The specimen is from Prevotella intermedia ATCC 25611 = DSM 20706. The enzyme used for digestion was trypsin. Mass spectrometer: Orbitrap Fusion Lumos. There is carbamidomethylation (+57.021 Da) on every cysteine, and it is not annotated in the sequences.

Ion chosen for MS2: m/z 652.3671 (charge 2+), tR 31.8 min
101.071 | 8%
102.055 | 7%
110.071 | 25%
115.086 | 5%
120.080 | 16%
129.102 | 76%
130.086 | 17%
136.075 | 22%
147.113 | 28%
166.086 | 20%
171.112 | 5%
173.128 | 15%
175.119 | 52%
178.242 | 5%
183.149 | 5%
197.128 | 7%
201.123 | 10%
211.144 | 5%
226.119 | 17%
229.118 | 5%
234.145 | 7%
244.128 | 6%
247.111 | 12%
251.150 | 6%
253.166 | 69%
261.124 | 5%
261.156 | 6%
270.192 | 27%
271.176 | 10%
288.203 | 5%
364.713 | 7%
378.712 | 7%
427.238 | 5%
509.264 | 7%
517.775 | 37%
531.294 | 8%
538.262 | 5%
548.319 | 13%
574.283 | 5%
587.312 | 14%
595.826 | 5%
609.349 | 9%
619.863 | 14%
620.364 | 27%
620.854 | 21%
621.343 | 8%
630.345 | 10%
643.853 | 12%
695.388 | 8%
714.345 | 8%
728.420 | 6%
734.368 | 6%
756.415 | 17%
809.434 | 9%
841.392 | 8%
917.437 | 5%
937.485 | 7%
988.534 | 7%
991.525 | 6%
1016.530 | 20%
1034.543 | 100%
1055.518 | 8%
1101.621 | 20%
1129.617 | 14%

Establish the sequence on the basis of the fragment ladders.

The precursor's neutral mass is 1302.720 Da, given m/z 652.3671 and charge 2+.

y series, reading in from the C-terminus, initial value water plus a proton (19.018):
y1 175.119: +156.101 = R
y2 288.203: +113.084 = L/I
y4 548.319: +260.116 = possibly L/I + M(+15.99), or P + Y (order not shown)
y5 695.388: +147.069 = F
y6 809.434: +114.046 = N
y7 937.485: +128.051 = Q
y8 1034.543: +97.058 = P
What remains between the final y ion and the whole peptide (MH+)? 269.18 = possibly L/I + R (order not shown)

b ladder (N-terminus first), start = proton (1.007):
b2 270.192: +269.185 = possibly L/I + R (order not shown)
b 609.349: +339.157 = an open gap
b 756.415: +147.066 = F
b 1016.530: +260.115 = possibly L/I + M(+15.99), or P + Y (order not shown)
b 1129.617: +113.087 = L/I
From the final b ion to the full peptide (MH+, water subtracted): 156.10 = R

Reading, N- to C-terminus: <gap 269.185>PQNF<gap 260.115>LR (unresolved stretches are given as masses). Mass does not tell L from I, so L stands for either.

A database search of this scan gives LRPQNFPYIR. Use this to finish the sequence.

269.185 = LR (calculated 269.185)
260.115 = PY (calculated 260.116)
Total: 1302.720 Da calculated, 1302.720 Da from the precursor.

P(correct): 0.99
Assignments: 101.071 (imm(Q)); 120.080 (imm(F)); 136.075 (imm(Y)); 175.119 (y1); 226.119 (int. PQ); 253.166 (b2-NH3); 261.124 (int. PY); 270.192 (b2); 271.176 (y2-NH3); 288.203 (y2); 378.712 (b6++); 427.238 (b7++); 509.264 (y8-NH3++); 517.775 (y8++); 531.294 (y4-NH3); 548.319 (y4); 587.312 (y9-NH3++); 595.826 (y9++); 609.349 (b5); 643.853 (prec-NH3++); 695.388 (y5); 728.420 (a6); 756.415 (b6); 809.434 (y6); 937.485 (y7); 988.534 (a8); 1016.530 (b8); 1034.543 (y8); 1101.621 (a9); 1129.617 (b9)